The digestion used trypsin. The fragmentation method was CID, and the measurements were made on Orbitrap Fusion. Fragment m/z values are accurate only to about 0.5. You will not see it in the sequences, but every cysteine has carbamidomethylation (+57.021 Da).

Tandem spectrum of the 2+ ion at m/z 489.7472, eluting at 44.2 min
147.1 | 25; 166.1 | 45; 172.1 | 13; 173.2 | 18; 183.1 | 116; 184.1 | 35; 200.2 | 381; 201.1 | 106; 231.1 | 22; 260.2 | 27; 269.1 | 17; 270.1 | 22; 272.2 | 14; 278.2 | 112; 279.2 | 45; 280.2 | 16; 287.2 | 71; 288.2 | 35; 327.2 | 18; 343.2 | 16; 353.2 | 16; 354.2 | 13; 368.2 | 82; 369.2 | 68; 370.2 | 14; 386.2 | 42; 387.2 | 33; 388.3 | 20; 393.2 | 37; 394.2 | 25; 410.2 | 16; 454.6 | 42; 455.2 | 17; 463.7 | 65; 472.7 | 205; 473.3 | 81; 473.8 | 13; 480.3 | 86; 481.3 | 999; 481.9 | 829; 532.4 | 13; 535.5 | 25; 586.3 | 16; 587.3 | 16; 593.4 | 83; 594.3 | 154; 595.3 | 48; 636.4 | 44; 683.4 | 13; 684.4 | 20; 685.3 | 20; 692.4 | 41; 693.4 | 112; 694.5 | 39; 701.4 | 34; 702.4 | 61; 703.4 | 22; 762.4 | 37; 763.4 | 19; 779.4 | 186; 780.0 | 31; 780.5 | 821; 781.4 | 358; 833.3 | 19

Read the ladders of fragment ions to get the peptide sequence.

The precursor is at m/z 489.7472, its charge is 2+, and its neutral mass is 977.480 Da.

The y-ion series, read from the C-terminus, with a start of 19.018 (water plus a proton):
y1 147.1: +128.1 = K/Q
y2 278.2: +131.1 = M
y3 393.2: +115.0 = D
y4 480.3: +87.1 = S
y5 593.4: +113.1 = L/I
y6 692.4: +99.0 = V
y7 779.4: +87.0 = S
From: last y ion; to: whole peptide (MH+); difference: 199.1 = a gap that may be A + K/Q (this step gives no order)

Reading from the N-terminal end, the b series starts at a proton (1.007):
b2 200.2: +199.2 = a gap that may be A + K/Q (this step gives no order)
b3 287.2: +87.0 = S
b4 386.2: +99.0 = V
b6 586.3: +200.1 = a gap that may be A + E, or L/I + S, or T + V (this step gives no order)
b7 701.4: +115.1 = D
The last b ion falls 259.1 short of MH+ minus water, which corresponds to a gap that may be C(+57.02) + V, or K/Q + M (this step gives no order)

Sequence with mass gaps: [199.2]SVLSDM(K/Q). I and L are not distinguished.

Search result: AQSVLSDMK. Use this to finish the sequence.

199.2 = AQ (calculated 199.096)
Peptide mass: 977.485 Da (calculated).

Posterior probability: 0.99
Marked peaks:
147.1  y1
183.1  b2-NH3
200.2  b2
260.2  y2-H2O
270.1  b3-NH3
278.2  y2
287.2  b3
368.2  b4-H2O
386.2  b4
393.2  y3
480.3  y4
586.3  b6
593.4  y5
684.4  b7-NH3
692.4  y6
701.4  b7
762.4  y7-NH3
763.4  y7-NH3 M+1
779.4  y7